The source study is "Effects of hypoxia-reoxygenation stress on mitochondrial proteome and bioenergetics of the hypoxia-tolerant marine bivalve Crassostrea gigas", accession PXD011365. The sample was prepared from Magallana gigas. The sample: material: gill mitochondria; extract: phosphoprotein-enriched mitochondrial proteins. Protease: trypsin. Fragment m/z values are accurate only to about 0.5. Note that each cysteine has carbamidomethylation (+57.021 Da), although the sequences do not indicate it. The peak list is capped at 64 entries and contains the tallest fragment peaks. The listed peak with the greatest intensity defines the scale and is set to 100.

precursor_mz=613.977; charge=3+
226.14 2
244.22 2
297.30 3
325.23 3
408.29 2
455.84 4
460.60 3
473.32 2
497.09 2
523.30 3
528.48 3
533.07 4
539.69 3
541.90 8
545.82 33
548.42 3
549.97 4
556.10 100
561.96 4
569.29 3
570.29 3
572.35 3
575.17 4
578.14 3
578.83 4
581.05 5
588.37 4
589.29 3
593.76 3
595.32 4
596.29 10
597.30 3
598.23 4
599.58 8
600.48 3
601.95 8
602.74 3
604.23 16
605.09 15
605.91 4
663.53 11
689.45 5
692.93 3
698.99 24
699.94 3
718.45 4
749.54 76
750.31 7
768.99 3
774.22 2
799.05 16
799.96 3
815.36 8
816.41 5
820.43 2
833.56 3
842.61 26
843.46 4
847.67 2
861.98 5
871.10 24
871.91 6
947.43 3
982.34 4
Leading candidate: VGSVTAQDGDEGNPRPIK [99%]
Elemental formula: C76H126N24O29
Monoisotopic mass: 1838.9123 Da
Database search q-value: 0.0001
Stretches of unproven order: D10-K18
Annotation: b3-H2O (226.14) | b3 (244.22) | b4-H2O (325.23) | y10++ (541.90) | y16-H2O+++ (556.10) | y11++ (599.58) | y12++ (663.53) | y13++ (698.99) | y14++ (749.54) | y15++ (799.05) | b9 (815.36) | y16++ (842.61) | y17++ (871.10)